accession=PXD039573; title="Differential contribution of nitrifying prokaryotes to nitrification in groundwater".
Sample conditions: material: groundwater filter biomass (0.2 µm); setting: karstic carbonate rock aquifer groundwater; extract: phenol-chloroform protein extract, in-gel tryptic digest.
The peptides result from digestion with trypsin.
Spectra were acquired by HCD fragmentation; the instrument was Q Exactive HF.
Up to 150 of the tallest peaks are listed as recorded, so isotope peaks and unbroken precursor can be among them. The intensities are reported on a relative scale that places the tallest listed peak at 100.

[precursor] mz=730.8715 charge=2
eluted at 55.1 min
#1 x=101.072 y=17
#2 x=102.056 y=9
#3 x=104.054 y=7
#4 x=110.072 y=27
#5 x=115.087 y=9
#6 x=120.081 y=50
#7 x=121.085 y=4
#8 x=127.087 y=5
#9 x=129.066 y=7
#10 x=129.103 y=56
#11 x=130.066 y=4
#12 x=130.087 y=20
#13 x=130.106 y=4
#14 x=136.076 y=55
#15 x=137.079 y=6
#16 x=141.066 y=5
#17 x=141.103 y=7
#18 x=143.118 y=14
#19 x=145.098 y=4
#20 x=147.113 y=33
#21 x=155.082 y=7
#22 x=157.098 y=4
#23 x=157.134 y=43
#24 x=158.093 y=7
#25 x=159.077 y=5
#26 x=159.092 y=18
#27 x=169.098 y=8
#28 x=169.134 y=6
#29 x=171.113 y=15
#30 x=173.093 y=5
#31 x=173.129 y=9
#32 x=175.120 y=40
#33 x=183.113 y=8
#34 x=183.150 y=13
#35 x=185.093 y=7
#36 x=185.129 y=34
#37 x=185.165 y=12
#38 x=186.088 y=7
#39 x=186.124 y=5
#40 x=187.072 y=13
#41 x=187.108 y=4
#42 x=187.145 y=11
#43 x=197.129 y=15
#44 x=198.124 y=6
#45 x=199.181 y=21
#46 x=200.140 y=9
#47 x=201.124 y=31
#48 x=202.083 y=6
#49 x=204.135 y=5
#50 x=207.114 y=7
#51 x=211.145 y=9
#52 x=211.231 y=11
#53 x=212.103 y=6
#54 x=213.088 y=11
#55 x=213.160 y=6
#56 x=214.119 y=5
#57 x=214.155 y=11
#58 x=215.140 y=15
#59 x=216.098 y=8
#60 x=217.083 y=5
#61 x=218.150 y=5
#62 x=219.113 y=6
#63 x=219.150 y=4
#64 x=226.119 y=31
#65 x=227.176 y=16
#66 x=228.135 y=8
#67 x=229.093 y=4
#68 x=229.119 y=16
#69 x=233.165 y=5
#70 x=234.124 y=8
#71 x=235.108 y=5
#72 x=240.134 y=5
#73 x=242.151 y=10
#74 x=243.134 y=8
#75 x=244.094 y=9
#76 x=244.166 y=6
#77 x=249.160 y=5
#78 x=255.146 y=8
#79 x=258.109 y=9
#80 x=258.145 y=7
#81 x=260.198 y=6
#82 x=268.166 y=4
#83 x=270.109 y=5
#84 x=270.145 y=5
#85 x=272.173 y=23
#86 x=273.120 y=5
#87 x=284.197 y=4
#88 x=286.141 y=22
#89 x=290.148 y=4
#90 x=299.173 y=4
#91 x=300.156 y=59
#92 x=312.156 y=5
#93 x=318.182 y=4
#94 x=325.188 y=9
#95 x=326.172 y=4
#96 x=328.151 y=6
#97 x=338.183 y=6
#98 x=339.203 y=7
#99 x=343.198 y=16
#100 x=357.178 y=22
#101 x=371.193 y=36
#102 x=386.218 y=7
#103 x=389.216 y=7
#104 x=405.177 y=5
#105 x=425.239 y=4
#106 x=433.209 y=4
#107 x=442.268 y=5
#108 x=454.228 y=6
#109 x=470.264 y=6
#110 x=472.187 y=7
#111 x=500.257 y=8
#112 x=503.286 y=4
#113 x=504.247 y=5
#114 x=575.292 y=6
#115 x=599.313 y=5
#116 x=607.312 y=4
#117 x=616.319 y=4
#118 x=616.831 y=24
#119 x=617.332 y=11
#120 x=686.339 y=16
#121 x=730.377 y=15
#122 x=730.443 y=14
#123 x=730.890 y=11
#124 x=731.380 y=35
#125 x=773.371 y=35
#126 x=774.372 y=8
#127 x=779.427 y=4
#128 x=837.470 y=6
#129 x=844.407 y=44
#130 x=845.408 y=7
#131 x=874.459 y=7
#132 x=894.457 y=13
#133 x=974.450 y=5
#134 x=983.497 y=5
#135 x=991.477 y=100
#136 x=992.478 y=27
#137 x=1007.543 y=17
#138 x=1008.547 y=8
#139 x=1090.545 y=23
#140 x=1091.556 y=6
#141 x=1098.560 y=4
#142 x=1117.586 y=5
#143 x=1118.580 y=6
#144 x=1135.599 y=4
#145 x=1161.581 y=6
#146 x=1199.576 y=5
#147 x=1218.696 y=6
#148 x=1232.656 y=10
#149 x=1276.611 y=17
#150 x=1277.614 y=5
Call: AIDAVFASWNNPR 99%
Modifications: none; Formula: C66H97N19O19; Calculated monoisotopic mass: 1459.7208 Da; Intensity explained: 38%; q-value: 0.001; Order not fixed by the main ion series: A1-I2
Ion assignments: 991.48 is y8 | 300.16 is b3 | 120.08 is immonium F | 844.41 is y7 | 157.13 is a2 | 175.12 is y1 | 371.19 is b4 | 773.37 is y6 | 185.13 is b2 | 992.48 is y8+i | 1090.55 is y9 | 272.17 is y2 | 286.14 is int(DAV) | 159.09 is immonium W | 1276.61 is y11 | 343.20 is a4 | 686.34 is y5 | 255.15 is y2-17 | 774.37 is y6+i | 500.26 is y4 | 845.41 is y7+i | 158.09 is y1-17 | 386.22 is y3 | 470.26 is b5 | 1161.58 is y10 | 1091.56 is y9+i | 974.45 is y8-17 | 1277.61 is y11+i | 442.27 is a5 | 121.09 is immonium F+i | 318.18 is int(AVF) | 433.21 is int(DAVF)